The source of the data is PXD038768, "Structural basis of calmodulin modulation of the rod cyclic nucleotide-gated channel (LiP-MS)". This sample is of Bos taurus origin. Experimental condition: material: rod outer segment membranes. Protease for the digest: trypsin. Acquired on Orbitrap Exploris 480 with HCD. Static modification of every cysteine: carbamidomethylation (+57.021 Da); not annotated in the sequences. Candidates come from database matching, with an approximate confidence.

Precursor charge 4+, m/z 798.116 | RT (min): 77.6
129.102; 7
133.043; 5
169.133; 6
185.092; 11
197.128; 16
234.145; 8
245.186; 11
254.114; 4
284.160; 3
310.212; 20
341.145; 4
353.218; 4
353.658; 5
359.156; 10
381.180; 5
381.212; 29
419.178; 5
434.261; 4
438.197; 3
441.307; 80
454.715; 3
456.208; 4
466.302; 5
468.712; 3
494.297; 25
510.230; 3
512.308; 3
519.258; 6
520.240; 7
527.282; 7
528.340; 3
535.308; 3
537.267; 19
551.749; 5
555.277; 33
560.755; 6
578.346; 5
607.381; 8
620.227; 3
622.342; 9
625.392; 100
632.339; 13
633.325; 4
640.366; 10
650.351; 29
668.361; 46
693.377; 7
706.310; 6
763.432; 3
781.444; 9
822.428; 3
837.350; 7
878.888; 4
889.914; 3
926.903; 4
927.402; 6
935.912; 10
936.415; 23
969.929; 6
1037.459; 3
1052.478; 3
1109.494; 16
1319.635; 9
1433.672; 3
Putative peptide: QFRNCMVTTLCCGKNPLGDDEASTTVSK (high, 99%)
Mods: only the fixed ones
Molecular formula: C129H213N39O47S4
Backbone bonds with an ion: 15 of 27
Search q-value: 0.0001
Source protein: Rhodopsin (RHO, P02699)
Residues: 312-339
Matched peaks: 129.102 (y1-H2O), 133.043 (immonium C(cam)), 234.145 (y2), 353.658 (b5++), 419.178 (b6++), 434.261 (y4), 468.712 (b7++), 510.230 (b8-H2O++), 535.308 (y5), 560.755 (b9-H2O++), 622.342 (y6), 693.377 (y7), 706.310 (b5), 837.350 (b6), 878.888 (b14++), 889.914 (y17++), 926.903 (b15-H2O++), 927.402 (b15-NH3++), 935.912 (b15++), 936.415 (b7), 969.929 (y18++), 1037.459 (b8), 1052.478 (y10), 1109.494 (y11), 1319.635 (y13), 1433.672 (y14)